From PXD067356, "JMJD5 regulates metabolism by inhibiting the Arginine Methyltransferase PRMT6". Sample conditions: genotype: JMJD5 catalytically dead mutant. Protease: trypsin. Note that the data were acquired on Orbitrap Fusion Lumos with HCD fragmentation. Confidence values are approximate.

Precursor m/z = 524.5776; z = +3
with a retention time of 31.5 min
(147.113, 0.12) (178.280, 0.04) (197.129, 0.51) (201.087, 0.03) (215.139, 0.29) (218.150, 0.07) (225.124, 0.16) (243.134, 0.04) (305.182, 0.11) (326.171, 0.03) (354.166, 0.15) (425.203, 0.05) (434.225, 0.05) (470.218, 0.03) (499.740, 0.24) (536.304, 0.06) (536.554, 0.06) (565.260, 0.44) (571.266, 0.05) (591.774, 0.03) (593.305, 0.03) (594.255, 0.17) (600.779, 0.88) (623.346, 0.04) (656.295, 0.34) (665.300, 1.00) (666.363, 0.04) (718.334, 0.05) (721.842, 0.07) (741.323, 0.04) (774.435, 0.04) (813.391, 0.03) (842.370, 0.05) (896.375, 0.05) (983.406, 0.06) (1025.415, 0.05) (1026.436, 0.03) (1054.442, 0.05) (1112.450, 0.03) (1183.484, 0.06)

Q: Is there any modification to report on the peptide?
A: Yes, it is modified: carbamidomethylation on C9.

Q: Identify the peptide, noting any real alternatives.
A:
  ELEAMRTFC(+57.02)ESAK (confidence 0.99)

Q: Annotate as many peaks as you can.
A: 147.113 is y1; 218.150 is y2; 305.182 is y3; 434.225 is y4; 594.255 is y5; 741.323 is y6; 842.370 is y7; 499.740 is y8++; 565.260 is y9++; 600.779 is y10++; 665.300 is y11++; 721.842 is y12++; 243.134 is b2; 591.774 is y10-H2O++; 656.295 is y11-H2O++; 225.124 is b2-H2O; 354.166 is b3-H2O; 425.203 is b4-H2O; 813.391 is b7-H2O; 215.139 is a2; 201.087 is EA internal

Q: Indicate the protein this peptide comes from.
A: Uveal autoantigen with coiled-coil domains and ankyrin repeats (UACA, Q9BZF9, Homo sapiens), residues 445 to 457.

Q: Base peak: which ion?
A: m/z 665.300 corresponds to y11++, i.e. the last 11 residues (EAMRTFCESAK), charge 2+.

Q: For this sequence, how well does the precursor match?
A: Compared with the calculated m/z (524.5779), the error amounts to -0.6 ppm.